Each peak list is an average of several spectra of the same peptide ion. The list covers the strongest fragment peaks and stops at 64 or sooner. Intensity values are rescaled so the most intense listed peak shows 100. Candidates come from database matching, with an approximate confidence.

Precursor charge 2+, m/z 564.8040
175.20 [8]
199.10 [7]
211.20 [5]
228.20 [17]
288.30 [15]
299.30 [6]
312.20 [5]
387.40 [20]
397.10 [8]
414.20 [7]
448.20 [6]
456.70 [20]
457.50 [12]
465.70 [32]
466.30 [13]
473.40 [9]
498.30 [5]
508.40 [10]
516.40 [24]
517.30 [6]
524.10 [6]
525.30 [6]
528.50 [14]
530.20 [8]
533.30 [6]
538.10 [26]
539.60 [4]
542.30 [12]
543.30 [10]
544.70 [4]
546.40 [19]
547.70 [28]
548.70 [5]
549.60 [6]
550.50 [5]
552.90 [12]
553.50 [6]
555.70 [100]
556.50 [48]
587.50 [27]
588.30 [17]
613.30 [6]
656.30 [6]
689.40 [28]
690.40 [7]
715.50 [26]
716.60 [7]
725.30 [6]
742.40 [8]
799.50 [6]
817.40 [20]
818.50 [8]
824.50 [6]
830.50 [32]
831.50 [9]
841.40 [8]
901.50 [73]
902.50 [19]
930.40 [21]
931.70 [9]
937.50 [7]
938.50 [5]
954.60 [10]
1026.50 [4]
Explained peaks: parent-H2O 2+ at 555.70, y8 at 901.50, y7 at 830.50, y5 at 587.50, y6 at 715.50, y4 at 516.40, y3 at 387.40, y8 13C at 902.50, b2 at 228.20, y2 at 288.30, b5 at 542.30, y9 2+ at 508.40, b9 at 954.60, y7 13C at 831.50, b8 at 841.40, y1 at 175.20, b7 at 742.40, y6 13C at 716.60, b4 at 414.20, b9-NH3 at 937.50, b7-NH3 at 725.30, b3 at 299.30, b6 at 613.30, b8-NH3 at 824.50, y4 13C at 517.30, y4-H2O at 498.30, b2-NH3 at 211.20, b9-NH3 13C at 938.50
Match: LNADQAEVIR
Assignment confidence: 0.99
Not ruled out: nothing close
PTMs: none
Formula: C47H81N15O17
Calculated monoisotopic mass: 1127.5935 Da
Share of listed intensity explained: 52%
Backbone bonds with an ion: 9 of 9
Stretches of unproven order: none

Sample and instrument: Species of origin: Schizosaccharomyces pombe. For these spectra the fragmentation method was CID. Fragment masses are of low resolution, good to about 0.5 m/z.